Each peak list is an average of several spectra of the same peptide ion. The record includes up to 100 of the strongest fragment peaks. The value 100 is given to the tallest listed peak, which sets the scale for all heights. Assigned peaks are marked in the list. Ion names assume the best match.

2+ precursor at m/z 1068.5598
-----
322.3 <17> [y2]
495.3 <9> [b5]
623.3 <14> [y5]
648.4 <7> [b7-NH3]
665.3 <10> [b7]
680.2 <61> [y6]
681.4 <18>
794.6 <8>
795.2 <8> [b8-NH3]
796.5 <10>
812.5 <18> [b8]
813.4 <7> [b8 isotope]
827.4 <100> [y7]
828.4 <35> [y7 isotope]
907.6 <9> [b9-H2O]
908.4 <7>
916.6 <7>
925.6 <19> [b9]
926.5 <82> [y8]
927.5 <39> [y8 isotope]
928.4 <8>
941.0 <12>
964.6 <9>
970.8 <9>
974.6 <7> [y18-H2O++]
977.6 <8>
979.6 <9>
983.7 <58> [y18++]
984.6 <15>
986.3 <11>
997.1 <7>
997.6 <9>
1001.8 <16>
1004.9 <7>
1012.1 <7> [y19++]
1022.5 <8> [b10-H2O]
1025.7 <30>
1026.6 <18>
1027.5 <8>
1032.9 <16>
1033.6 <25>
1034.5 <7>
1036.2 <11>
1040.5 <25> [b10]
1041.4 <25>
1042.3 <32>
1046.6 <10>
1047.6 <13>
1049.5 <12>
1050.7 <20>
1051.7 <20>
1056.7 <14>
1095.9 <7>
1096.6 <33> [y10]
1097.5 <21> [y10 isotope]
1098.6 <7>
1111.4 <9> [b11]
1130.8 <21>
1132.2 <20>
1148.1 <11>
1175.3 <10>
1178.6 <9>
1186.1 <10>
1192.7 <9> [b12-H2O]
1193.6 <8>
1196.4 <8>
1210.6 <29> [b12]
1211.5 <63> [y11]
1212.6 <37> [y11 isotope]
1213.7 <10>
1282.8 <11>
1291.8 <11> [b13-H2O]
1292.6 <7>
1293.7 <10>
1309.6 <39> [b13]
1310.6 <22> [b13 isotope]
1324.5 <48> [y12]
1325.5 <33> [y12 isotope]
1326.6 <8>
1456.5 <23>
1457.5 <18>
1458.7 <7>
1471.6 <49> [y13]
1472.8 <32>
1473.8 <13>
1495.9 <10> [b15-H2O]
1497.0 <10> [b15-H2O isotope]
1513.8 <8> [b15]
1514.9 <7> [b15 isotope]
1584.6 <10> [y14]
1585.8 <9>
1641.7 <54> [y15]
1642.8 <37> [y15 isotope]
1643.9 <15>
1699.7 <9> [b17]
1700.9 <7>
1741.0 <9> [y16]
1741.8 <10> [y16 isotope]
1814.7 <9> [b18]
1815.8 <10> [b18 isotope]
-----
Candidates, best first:
  IGPQVGLFLDAVVFGGEDFR [near certain]
Modified residues: none; Calculated mass: 2135.1051 Da; Share of listed intensity explained: 61%; Protein match: Citramalyl-CoA lyase, mitochondrial (Clybl, Q5I0K3); Position in protein: 187-206; Species: Rattus norvegicus; Residues whose order the peaks leave open: P3-Q4, G16-E17, F19-R20

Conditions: The sample was obtained from Rattus norvegicus. Dissociation method: CID. The fragment scans are low resolution (about ±0.5 m/z).